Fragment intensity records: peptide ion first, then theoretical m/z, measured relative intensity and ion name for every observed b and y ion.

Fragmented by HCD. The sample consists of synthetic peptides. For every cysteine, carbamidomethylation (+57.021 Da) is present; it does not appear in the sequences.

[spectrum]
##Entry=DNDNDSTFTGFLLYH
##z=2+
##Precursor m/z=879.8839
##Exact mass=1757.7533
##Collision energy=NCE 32
mass/charge  Height  label
156.077  100  y1
230.077  43  b2
319.140  83  y2
345.104  29  b3
432.224  45  y3
459.147  8  b4
545.308  28  y4
574.174  11  b5
692.377  9  y5
749.398  35  y6
850.446  39  y7
997.514  34  y8
1098.562  23  y9
1185.594  20  y10
1300.621  8  y11
1414.664  4  y12

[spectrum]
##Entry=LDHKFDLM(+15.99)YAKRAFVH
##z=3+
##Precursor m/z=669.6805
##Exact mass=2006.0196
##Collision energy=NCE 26
mass/charge  Height  label
156.077  100  y1
229.118  4  b2
255.145  8  y2
366.177  31  b3
414.746  2  y7^2
494.272  19  b4
496.277  2  y8^2
508.747  3  b8^2
569.795  3  y9^2
590.279  2  b9^2
625.797  2  b10^2
626.337  30  y10^2
629.352  5  y5
641.341  6  b5
683.850  14  y11^2
756.367  9  b6
757.385  62  y12^2
803.414  3  b13^2
821.432  47  y13^2
828.484  5  y7
869.452  3  b7
876.948  8  b14^2
889.962  7  y14^2
926.482  42  b15^2
947.475  4  y15^2
991.547  4  y8

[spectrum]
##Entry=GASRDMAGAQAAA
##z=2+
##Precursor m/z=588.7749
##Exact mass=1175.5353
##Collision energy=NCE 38
mass/charge  Height  label
129.066  18  b2
161.092  36  y2
345.155  21  b7^2
373.666  79  b8^2
409.185  62  b9^2
508.733  20  b11^2
618.266  22  b6
689.304  27  b7
746.325  73  b8
817.362  100  b9
945.421  32  b10

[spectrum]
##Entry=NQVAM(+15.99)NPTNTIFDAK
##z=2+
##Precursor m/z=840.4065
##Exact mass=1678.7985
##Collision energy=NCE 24
mass/charge  Height  label
147.113  9  y1
218.150  17  y2
243.109  100  b2
333.177  21  y3
342.177  69  b3
413.214  27  b4
480.245  38  y4
560.250  18  b5
560.785  1  y10^2
593.329  10  y5
634.303  6  y11^2
669.822  6  y12^2
674.293  25  b6
694.377  12  y6
719.356  22  y13^2
771.345  1  b7
783.385  9  y14^2
808.420  24  y7
872.393  3  b8
909.468  6  y8
986.436  2  b9
1006.520  86  y9
1087.484  4  b10
1120.563  46  y10
1200.568  5  b11
1267.599  38  y11
1338.636  82  y12
1347.636  4  b12
1437.704  30  y13
1462.663  4  b13
1533.700  2  b14

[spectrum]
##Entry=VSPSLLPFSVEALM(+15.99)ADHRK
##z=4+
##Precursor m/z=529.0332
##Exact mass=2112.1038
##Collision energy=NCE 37
mass/charge  Height  label
147.113  8  y1
187.108  44  b2
220.640  6  y3^2
278.154  2  y4^2
303.214  10  y2
313.672  2  y5^2
371.193  5  b4
387.190  21  y6^2
440.273  100  y3
443.732  6  y7^2
479.250  17  y8^2
484.277  20  b5
506.257  8  y13^3
543.772  21  y9^2
555.300  14  y4
593.306  12  y10^2
597.361  14  b6
626.337  30  y5
636.822  28  y11^2
710.356  26  y12^2
758.882  25  y13^2
773.372  22  y6
815.424  2  y14^2
886.456  15  y7
957.493  14  y8
1086.536  16  y9
1185.604  2  y10
1272.636  7  y11

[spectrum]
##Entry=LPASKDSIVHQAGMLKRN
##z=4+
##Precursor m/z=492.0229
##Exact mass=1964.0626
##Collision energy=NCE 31
mass/charge  Height  label
133.061  9  y1
211.144  7  b2
265.674  2  y4^2
282.181  2  b3
289.162  4  y2
331.194  2  y5^2
350.187  2  b7^2
352.191  10  y9^3
385.213  8  y10^3
392.884  2  b11^3
395.224  4  y7^2
417.257  10  y3
435.570  2  b13^3
451.919  7  y12^3
459.253  26  y8^2
490.261  3  y13^3
497.308  1  b5
524.793  1  b10^2
527.782  44  y9^2
530.341  7  y4
532.959  9  y14^3
561.970  28  y15^3
577.317  22  y10^2
585.649  67  y16^3
612.335  14  b6
618.000  100  y17^3
633.859  3  y11^2
652.852  6  b13^2
661.381  3  y5
677.375  8  y12^2
699.367  5  b7
718.403  11  y6
734.888  17  y13^2
789.440  14  y7
798.936  3  y14^2
812.451  1  b8
842.452  8  y15^2
877.970  5  y16^2
911.520  2  b9
917.499  7  y8
1054.557  2  y9

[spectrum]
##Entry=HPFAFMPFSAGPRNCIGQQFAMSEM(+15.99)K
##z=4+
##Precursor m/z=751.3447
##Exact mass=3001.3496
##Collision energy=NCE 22
mass/charge  Height  label
147.113  11  y1
235.119  21  b2
294.148  7  y2
414.697  22  b7^2
430.188  12  y7^2
488.231  10  b8^2
494.217  16  y8^2
510.223  28  y4
531.747  14  b9^2
558.247  19  y9^2
567.266  8  b10^2
573.262  18  b15^3
586.757  11  y10^2
595.776  23  b11^2
600.293  24  b5
629.964  8  b17^3
641.263  44  y5
672.650  11  b18^3
712.300  83  y6
715.337  46  b19^3
722.353  11  b13^2
731.333  60  b6
758.015  15  y20^3
764.359  54  b20^3
859.369  100  y7
859.390  100  b15^2
944.443  31  b17^2
987.427  49  y8
1008.472  37  b18^2
1072.501  31  b19^2
1172.507  12  y10

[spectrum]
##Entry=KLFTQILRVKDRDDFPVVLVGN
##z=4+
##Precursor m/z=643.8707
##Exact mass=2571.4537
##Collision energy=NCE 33
mass/charge  Height  label
133.061  89  y1
190.082  62  y2
242.186  11  b2
289.151  15  y3
576.997  4  b14^3
626.019  18  b15^3
658.370  58  b16^3
691.393  100  b17^3
724.416  73  b18^3
762.111  20  b19^3
807.478  10  b13^2
864.973  21  y15^2
864.991  21  b14^2
921.515  4  y16^2
938.526  17  b15^2
1036.586  66  b17^2
1086.120  72  b18^2
1142.662  31  b19^2

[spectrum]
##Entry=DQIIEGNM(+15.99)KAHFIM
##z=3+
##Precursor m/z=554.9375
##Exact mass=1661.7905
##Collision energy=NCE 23
mass/charge  Height  label
150.058  30  y1
244.093  60  b2
263.142  3  y2
357.177  8  b3
470.261  5  b4
532.754  9  y9^2
597.276  23  y10^2
653.818  75  y11^2
710.360  100  y12^2
757.377  15  b13^2